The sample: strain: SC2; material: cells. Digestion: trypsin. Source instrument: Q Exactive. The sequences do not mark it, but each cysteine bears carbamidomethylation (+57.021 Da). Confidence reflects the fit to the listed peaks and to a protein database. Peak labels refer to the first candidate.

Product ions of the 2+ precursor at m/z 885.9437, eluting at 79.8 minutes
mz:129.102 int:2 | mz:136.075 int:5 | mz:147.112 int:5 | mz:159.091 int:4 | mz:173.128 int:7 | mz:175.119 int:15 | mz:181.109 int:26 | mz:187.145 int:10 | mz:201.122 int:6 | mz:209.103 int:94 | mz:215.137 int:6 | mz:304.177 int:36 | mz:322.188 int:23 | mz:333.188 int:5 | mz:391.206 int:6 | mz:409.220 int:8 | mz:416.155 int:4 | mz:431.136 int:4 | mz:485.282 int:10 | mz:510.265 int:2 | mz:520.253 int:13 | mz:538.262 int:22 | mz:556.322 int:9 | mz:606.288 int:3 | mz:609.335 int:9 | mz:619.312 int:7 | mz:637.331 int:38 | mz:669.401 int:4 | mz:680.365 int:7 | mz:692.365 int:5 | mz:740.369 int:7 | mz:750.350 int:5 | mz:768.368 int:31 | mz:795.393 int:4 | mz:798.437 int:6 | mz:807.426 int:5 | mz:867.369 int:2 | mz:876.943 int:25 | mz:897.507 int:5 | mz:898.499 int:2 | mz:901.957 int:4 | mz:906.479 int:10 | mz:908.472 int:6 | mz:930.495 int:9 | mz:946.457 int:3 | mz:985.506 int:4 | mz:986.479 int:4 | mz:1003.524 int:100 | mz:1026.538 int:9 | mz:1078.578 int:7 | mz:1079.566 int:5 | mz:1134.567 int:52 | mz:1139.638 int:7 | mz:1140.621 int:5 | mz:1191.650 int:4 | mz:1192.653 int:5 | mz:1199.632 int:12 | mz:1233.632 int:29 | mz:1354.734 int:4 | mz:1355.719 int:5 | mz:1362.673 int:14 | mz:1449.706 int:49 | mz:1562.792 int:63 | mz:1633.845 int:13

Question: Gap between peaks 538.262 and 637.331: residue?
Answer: The residue matching the gap of 99.069 is valine (V), residue mass 99.068.

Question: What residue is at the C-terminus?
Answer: R, that is, arginine.

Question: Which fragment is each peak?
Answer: 173.128 [int LS-CO]; 175.119 [y1]; 181.109 [a2]; 201.122 [int LS]; 209.103 [b2]; 304.177 [b3-H2O]; 322.188 [b3]; 391.206 [b4-H2O]; 409.220 [b4]; 510.265 [a5]; 520.253 [b5-H2O]; 538.262 [b5]; 609.335 [a6]; 637.331 [b6]; 768.368 [b7]; 876.943 [p-H2O(2+)]; 906.479 [y8]; 985.506 [y9-H2O]; 1003.524 [y9]; 1134.567 [y10]; 1233.632 [y11]; 1362.673 [y12]; 1449.706 [y13]; 1562.792 [y14]

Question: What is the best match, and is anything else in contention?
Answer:
* HALSEVMPGTMSLLER 0.99

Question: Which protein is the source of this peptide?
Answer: Ribonuclease T (F7D13_06295, A0ABX6EGC8, Methylocystis rosea), residues 201 to 216; the same sequence is also encoded elsewhere (other genes: 1).

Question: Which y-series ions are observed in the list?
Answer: y1, y8, y9, y10, y11, y12, y13 and y14.